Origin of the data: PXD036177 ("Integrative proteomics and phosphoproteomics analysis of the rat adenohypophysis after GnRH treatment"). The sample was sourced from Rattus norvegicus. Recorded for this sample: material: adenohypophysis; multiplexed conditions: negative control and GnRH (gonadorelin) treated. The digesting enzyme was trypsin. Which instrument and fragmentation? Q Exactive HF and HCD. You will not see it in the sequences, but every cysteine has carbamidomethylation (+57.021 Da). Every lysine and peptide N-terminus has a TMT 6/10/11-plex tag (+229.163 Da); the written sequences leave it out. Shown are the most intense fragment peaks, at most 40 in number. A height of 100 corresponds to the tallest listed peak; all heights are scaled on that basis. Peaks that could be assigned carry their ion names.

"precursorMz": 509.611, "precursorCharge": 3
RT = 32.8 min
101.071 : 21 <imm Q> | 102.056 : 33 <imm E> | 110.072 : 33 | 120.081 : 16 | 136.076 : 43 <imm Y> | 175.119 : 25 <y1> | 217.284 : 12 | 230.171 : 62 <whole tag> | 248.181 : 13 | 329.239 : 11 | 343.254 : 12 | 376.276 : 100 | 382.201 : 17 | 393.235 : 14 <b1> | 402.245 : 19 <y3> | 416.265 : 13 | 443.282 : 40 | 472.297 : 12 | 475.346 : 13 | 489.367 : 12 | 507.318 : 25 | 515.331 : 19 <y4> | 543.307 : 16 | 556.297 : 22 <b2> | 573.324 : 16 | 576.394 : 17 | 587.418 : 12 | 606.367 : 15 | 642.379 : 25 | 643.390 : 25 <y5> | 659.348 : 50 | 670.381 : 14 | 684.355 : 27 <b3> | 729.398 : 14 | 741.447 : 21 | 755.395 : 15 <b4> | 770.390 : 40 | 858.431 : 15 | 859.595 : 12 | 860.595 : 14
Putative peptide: YYQAEQLVQR
Certainty: very strong
Modified residues: only the fixed ones; Source protein: Dystonin (Dst, A0A8I5ZQD4); Position in protein: 634-643; Taxon: Rattus norvegicus; Observed mass: 1525.811 Da; Order not fixed by the main ion series: V8-Q9